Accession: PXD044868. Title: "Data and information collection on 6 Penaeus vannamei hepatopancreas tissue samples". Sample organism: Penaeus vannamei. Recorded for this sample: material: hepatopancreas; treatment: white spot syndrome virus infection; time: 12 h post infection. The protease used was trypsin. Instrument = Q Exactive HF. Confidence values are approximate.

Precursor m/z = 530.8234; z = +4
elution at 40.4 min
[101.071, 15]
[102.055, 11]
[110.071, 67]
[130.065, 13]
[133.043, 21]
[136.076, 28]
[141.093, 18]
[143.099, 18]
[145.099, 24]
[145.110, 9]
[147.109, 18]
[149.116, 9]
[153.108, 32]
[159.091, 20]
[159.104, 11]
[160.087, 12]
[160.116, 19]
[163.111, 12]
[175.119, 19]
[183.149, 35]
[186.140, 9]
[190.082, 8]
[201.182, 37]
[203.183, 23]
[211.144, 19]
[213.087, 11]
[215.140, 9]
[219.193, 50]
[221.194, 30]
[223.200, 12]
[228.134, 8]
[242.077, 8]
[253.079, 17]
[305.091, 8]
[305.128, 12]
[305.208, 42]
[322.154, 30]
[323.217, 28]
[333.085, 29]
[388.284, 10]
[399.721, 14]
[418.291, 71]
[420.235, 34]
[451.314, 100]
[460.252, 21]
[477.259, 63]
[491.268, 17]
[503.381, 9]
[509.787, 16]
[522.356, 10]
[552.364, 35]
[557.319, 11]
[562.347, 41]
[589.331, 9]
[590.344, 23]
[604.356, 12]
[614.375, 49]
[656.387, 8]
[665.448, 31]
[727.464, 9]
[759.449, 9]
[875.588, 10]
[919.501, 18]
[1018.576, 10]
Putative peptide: K(itraq8)ELEDVVQPIITK(itraq8) - 90%
Mods: an iTRAQ 8-plex tag on K1 and an iTRAQ 8-plex tag on K13
Calculated mass: 2119.2714 Da
Matched intensity: 21%
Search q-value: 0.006
Measured neutral mass: 2119.264 Da
Order taken from the database: K1-E2, L3-D5, V7-Q8, P9-I10
Peak identities: 451.314 is y1; 562.347 is b2; 552.364 is y2; 665.448 is y3; 460.252 is b5²⁺; 919.501 is b5; 509.787 is b6²⁺; 101.071 is imm. Q; 102.055 is imm. E; 875.588 is y5; 1018.576 is b6